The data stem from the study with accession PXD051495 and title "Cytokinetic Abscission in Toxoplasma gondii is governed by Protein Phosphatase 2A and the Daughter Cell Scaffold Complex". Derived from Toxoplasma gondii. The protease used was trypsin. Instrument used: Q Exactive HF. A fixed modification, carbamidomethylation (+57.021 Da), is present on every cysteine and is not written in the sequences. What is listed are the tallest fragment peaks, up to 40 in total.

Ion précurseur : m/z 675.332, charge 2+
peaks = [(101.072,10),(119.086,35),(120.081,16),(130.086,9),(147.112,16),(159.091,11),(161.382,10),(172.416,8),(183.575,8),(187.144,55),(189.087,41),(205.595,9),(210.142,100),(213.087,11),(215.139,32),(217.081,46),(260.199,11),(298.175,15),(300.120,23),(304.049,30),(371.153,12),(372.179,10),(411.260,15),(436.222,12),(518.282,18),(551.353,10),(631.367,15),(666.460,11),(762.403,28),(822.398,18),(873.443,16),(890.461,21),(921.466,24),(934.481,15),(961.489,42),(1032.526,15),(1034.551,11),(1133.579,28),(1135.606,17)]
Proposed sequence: SETAAQMLEEIK, probability 99%
Modified residues: none
Elemental formula: C56H96N14O22S
Monoisotopic mass: 1348.6544 Da
Bond coverage: 9 of 11
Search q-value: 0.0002
Protein's organism: Toxoplasma gondii
Measured neutral mass: 1348.649 Da
What each peak is:
217.08 → b(2)
961.49 → y(8)
189.09 → a(2)
1133.58 → y(10)
762.40 → y(6)
300.12 → b(3)-H2O
890.46 → y(7)
518.28 → y(4)
873.44 → y(7)-NH3
147.11 → y(1)
1032.53 → y(9)
631.37 → y(5)
371.15 → b(4)-H2O
260.20 → y(2)
101.07 → imm(Q)
130.09 → y(1)-NH3
Further peaks fit a co-eluting peptide: TLTIVDTGIGMTK (2+), giving b(2) 215.14, y(4) 436.22, y(8) 822.40, y(9) 921.47, y(10) 1034.55, y(11) 1135.61